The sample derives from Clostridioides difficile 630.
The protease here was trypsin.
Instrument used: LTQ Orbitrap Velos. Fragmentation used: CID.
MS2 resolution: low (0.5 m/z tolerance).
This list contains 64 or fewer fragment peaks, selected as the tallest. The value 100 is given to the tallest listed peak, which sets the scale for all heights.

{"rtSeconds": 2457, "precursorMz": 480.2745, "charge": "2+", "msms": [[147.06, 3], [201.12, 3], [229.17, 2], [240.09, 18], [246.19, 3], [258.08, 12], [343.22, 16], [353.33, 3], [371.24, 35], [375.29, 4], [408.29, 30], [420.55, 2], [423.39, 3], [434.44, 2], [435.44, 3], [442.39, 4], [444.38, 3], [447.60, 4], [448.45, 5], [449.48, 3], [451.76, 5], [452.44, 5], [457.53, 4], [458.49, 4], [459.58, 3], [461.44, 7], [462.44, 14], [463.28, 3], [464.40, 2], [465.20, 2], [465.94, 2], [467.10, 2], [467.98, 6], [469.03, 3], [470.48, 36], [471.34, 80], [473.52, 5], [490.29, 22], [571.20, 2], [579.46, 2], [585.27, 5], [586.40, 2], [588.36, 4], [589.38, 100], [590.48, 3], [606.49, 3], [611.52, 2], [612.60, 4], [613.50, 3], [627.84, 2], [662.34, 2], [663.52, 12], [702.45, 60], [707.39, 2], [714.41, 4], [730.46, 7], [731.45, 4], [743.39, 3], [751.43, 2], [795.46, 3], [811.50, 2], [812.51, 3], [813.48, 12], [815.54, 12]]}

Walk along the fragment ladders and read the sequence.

Precursor m/z = 480.2745, charge = 2+, neutral mass = 958.534 Da.

Reading the y ions from the C-terminus, with water plus a proton (19.018) as the start:
y1 147.06: +128.04 = K/Q
y2 246.19: +99.13 = V
y3 375.29: +129.10 = E
y4 490.29: +115.00 = D
y5 589.38: +99.09 = V
y6 702.45: +113.07 = L/I
y7 815.54: +113.09 = L/I
Last y ion to MH+: 144.00 = a gap, perhaps G + S

Start at 1.007 (a proton) and follow the b series from the N-terminus:
b 258.08: +257.07 = a gap, perhaps A + W, or E + K/Q, or R + T
b 371.24: +113.16 = L/I
b 470.48: +99.24 = V
b 585.27: +114.79 = D
b 714.41: +129.14 = E
b 813.48: +99.07 = V
MH+ less water exceeds the last b ion by 128.05, corresponding to K/Q

From these steps alone: [144.00]LLVDEV(K/Q). L = Leu or Ile.

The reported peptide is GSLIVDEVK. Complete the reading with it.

144.00: GS, 144.053 by calculation
The peptide's calculated mass is 958.534 Da.

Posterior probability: 99%
Peak assignments:
ion	m/z
y1	147.06
y2-NH3	229.17
b3-H2O	240.09
y2	246.19
b3	258.08
b4-H2O	353.33
b4	371.24
y3	375.29
y7^2	408.29
a5	442.39
b5	470.48
parent-H2O^2	471.34
y4	490.29
b6	585.27
b6 isotope	586.40
y5	589.38
y5 isotope	590.48
y6	702.45
b7	714.41
b8-H2O	795.46
b8	813.48
y7	815.54